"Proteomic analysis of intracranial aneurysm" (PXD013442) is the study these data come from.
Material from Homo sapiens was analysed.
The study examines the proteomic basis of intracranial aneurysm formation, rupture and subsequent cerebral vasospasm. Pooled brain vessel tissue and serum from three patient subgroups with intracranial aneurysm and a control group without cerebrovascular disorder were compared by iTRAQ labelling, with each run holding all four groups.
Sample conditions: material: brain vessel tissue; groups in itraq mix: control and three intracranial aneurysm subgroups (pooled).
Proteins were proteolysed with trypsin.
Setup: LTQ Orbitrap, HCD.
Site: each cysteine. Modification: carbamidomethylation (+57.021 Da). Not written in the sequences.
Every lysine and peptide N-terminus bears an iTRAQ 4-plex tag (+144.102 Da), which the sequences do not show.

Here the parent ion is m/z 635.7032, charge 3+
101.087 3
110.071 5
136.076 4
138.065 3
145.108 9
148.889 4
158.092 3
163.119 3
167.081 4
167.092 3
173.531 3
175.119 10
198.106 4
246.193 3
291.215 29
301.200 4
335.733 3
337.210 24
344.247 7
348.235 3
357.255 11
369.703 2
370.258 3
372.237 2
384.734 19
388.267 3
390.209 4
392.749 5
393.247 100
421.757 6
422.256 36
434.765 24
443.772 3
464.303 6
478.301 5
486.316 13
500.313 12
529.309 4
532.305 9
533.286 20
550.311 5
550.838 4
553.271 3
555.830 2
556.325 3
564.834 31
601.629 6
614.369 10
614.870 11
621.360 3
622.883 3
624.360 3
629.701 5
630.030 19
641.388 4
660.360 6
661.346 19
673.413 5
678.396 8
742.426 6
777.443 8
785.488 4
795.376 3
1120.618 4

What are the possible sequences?
RKPDTIEVQQMK (secure)

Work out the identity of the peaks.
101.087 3 n/a
110.071 5 n/a
136.076 4 n/a
138.065 3 n/a
145.108 9 tag ion
148.889 4 n/a
158.092 3 n/a
163.119 3 n/a
167.081 4 n/a
167.092 3 n/a
173.531 3 n/a
175.119 10 n/a
198.106 4 n/a
246.193 3 n/a
291.215 29 y1
301.200 4 n/a
335.733 3 b3++
337.210 24 n/a
344.247 7 n/a
348.235 3 n/a
357.255 11 n/a
369.703 2 n/a
370.258 3 KP internal
372.237 2 n/a
384.734 19 b4-NH3++
388.267 3 n/a
390.209 4 n/a
392.749 5 n/a
393.247 100 b4++
421.757 6 n/a
422.256 36 y2
434.765 24 b5-H2O++
443.772 3 b5++
464.303 6 n/a
478.301 5 n/a
486.316 13 n/a
500.313 12 b6++
529.309 4 n/a
532.305 9 y3-H2O
533.286 20 y3-NH3
550.311 5 y3
550.838 4 n/a
553.271 3 n/a
555.830 2 b7-H2O++
556.325 3 b7-NH3++
564.834 31 b7++
601.629 6 n/a
614.369 10 b8++
614.870 11 b8++ isotope
621.360 3 n/a
622.883 3 n/a
624.360 3 n/a
629.701 5 p-H2O+++
630.030 19 p-NH3+++
641.388 4 n/a
660.360 6 y4-H2O
661.346 19 y4-NH3
673.413 5 n/a
678.396 8 b9++
742.426 6 b10++
777.443 8 y5
785.488 4 b4
795.376 3 n/a
1120.618 4 y8

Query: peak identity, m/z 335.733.
The peak at m/z 335.733 is b3++: the first 3 residues (RKP), charge 2+.